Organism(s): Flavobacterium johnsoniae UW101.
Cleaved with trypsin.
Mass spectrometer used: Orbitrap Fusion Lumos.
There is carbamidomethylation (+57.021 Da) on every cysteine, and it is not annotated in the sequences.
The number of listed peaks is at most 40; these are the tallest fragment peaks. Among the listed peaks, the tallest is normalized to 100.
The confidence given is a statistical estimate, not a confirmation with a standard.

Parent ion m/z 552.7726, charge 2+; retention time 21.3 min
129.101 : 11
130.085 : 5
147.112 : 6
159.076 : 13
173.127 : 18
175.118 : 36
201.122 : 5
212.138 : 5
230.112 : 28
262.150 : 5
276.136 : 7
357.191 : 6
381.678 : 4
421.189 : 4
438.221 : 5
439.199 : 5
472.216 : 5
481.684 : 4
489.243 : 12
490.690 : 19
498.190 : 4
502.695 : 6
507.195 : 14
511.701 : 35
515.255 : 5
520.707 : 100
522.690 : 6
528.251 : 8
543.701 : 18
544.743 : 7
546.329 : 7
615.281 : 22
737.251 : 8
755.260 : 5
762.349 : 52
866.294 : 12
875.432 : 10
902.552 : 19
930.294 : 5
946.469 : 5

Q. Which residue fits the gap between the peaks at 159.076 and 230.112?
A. With a residue mass of 71.037, alanine (A) matches the gap of 71.036.

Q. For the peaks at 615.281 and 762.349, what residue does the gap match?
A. Here the gap is 147.068, a match for phenylalanine (F) with its residue mass of 147.068.

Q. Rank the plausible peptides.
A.
  TGAIFSHESR	confident

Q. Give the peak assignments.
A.
* 159.076 = b2
* 175.118 = y1
* 230.112 = b3
* 262.150 = y2
* 381.678 = y6^2
* 438.221 = y7^2
* 528.251 = y4
* 615.281 = y5
* 762.349 = y6
* 875.432 = y7
* 946.469 = y8